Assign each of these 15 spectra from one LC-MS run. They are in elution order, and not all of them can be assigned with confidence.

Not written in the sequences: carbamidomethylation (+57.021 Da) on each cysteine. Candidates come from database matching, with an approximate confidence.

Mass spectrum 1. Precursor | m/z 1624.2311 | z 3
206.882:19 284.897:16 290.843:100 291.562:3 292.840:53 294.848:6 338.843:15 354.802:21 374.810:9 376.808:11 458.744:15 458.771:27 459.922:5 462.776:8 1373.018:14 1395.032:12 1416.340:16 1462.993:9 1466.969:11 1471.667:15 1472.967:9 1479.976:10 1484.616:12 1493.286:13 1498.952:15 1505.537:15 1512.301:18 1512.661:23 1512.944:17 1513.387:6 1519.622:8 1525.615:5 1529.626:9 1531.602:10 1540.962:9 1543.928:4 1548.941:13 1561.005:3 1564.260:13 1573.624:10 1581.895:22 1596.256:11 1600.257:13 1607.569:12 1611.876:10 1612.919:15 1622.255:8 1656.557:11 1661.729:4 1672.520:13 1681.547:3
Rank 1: no confident match

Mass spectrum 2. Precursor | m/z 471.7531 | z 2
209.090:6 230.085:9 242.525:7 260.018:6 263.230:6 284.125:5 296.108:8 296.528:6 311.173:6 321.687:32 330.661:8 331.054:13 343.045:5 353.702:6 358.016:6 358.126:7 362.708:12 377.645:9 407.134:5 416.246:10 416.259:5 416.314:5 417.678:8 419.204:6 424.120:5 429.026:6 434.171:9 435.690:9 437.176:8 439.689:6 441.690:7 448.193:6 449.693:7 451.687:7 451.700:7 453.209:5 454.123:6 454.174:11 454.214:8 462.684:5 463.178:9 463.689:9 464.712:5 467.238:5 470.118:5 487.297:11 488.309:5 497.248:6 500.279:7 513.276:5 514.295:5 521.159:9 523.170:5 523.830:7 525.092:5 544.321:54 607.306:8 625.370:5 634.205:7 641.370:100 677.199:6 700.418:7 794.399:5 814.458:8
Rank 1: EATPGAGAIR [leaning, 80%] or something else [doubtful, 20%]
Peaks accounted for: 641.370: y7 | 544.321: y6 | 362.708: y8-H2O++ | 487.297: y5 | 416.259: y4 | 284.125: b3-H2O

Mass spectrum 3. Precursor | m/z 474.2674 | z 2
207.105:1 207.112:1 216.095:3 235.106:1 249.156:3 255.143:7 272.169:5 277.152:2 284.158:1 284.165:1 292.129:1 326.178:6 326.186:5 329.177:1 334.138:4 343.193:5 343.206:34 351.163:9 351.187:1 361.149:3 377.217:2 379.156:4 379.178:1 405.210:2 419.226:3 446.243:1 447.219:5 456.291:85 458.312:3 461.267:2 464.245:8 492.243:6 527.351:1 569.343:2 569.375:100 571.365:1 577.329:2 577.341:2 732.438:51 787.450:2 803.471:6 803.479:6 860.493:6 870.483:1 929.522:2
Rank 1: unassigned

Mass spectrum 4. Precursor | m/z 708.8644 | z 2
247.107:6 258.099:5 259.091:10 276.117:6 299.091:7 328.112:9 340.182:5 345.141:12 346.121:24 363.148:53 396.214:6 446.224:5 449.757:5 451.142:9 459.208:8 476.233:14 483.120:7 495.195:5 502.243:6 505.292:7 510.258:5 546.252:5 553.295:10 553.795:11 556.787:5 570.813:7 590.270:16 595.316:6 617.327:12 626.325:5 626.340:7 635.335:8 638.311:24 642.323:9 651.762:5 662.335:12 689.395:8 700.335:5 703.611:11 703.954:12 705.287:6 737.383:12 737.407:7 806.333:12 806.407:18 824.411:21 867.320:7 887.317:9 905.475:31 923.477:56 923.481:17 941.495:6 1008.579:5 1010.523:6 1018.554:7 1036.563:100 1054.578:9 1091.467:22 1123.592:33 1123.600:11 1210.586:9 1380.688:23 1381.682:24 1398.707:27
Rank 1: no peptide assigned

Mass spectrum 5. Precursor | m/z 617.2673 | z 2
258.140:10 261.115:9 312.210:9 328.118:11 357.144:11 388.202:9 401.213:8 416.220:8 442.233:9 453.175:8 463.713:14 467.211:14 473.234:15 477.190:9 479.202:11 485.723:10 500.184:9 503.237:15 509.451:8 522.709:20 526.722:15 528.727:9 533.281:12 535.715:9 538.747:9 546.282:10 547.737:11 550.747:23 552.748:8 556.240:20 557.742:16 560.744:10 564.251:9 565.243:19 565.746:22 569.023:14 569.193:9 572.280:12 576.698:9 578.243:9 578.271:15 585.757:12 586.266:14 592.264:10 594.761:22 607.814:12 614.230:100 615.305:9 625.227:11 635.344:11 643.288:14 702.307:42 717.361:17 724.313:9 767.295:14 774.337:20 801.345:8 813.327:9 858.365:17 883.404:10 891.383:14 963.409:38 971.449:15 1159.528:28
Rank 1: none found

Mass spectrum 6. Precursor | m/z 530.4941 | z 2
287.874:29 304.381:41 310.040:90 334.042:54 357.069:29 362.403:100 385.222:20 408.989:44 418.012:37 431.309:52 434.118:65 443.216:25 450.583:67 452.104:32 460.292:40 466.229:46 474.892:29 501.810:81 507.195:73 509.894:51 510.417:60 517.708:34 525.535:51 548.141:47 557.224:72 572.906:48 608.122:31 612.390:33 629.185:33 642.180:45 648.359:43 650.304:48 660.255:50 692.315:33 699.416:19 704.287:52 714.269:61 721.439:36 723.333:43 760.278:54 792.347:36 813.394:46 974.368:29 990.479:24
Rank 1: no reliable match

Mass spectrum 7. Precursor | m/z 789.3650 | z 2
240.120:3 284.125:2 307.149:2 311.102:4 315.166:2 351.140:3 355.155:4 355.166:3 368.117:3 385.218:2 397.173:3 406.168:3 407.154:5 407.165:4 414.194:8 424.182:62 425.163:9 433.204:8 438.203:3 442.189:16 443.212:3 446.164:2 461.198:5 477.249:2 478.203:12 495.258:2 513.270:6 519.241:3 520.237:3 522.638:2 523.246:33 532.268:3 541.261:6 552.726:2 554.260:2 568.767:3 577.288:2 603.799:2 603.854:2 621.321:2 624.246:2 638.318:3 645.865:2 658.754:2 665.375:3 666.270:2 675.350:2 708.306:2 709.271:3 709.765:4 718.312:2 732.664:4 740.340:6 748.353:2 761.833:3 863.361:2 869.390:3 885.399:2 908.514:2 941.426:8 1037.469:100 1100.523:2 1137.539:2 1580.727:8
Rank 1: unidentified

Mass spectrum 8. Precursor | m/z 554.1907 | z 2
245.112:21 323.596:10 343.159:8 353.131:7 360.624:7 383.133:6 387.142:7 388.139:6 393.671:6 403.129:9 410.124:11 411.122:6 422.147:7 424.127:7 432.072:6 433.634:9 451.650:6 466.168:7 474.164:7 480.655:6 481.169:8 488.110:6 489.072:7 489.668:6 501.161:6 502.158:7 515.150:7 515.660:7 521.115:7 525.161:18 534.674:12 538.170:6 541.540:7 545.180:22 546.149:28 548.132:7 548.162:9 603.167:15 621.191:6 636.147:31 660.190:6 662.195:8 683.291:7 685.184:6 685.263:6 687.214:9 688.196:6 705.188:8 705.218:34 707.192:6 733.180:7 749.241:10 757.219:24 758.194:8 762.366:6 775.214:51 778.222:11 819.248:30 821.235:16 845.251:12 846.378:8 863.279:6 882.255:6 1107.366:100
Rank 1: no peptide assigned

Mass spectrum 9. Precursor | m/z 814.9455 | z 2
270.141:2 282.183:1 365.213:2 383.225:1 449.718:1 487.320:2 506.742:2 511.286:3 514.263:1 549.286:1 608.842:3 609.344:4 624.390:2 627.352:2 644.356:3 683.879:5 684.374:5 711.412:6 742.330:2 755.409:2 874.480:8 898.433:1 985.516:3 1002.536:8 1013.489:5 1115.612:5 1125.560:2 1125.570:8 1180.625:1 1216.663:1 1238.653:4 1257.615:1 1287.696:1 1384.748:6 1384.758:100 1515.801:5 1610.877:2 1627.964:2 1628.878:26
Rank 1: unassigned

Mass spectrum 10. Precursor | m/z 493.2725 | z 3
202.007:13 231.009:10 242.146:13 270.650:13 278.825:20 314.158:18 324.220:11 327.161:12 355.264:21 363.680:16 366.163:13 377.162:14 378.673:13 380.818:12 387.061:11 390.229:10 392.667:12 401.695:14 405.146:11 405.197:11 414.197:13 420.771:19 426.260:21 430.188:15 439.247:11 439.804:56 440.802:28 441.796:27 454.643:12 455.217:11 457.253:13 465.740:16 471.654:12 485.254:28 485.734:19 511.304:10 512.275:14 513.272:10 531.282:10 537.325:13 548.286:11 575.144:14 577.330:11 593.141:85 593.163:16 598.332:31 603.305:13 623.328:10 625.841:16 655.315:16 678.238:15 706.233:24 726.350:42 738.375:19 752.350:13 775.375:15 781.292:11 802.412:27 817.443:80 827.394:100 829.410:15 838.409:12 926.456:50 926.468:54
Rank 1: no reliable match

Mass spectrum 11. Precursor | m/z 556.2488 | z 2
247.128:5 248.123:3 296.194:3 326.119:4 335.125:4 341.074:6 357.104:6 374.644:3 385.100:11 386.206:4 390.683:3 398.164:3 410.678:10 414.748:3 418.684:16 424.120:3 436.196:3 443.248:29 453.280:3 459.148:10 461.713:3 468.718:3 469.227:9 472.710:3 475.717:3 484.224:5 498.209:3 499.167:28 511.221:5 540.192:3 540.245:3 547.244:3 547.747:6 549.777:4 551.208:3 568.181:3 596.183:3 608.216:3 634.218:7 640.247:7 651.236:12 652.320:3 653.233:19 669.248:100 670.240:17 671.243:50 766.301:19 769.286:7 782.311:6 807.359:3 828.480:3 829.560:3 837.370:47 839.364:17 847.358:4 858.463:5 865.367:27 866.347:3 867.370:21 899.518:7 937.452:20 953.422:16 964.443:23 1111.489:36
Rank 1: unidentified

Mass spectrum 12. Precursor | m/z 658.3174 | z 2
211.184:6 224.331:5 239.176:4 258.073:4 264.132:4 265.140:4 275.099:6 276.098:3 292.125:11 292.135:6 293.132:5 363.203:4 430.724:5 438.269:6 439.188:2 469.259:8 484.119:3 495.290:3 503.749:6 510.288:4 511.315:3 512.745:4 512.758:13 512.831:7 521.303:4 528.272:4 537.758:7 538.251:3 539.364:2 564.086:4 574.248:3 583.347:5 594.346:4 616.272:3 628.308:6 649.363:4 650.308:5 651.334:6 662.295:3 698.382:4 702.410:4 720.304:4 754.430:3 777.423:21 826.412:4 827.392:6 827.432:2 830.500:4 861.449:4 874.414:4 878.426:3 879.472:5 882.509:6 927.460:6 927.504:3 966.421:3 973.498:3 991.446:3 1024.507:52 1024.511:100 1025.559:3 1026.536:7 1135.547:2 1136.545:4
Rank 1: no confident match

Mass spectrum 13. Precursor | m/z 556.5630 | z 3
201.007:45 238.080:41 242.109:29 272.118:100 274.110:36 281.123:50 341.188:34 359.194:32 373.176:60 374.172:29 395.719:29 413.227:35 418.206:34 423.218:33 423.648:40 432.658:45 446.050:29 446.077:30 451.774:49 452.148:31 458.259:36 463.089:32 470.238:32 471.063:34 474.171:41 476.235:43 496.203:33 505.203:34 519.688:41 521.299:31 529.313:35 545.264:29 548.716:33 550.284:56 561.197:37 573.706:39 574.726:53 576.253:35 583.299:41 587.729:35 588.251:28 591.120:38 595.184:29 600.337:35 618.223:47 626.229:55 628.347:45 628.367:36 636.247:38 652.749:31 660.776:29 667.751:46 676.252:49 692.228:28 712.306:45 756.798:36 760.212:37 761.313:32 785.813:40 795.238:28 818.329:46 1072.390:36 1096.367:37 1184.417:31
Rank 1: unknown

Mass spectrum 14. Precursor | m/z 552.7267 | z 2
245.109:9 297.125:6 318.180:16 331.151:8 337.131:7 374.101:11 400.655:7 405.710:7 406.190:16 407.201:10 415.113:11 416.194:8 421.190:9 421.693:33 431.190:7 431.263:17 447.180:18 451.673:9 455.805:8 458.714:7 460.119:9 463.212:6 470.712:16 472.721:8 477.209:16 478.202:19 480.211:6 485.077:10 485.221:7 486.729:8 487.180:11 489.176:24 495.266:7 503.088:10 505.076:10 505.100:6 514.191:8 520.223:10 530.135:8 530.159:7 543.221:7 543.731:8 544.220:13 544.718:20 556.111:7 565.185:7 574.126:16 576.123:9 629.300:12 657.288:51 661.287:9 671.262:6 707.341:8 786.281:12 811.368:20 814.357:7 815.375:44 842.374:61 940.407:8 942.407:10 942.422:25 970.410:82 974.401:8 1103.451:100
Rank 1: no reliable match

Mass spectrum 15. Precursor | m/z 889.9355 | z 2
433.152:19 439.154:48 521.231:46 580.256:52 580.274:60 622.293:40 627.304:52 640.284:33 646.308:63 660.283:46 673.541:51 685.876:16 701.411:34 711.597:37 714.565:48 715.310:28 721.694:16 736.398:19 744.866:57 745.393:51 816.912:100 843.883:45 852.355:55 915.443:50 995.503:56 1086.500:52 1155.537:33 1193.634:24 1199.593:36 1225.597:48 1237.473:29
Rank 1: no reliable match

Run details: Taxon: Caulobacter vibrioides NA1000. The sample: strain: NA1000; medium: PYE. Digestion: trypsin. The mass spectrometer used for acquisition was timsTOF Pro.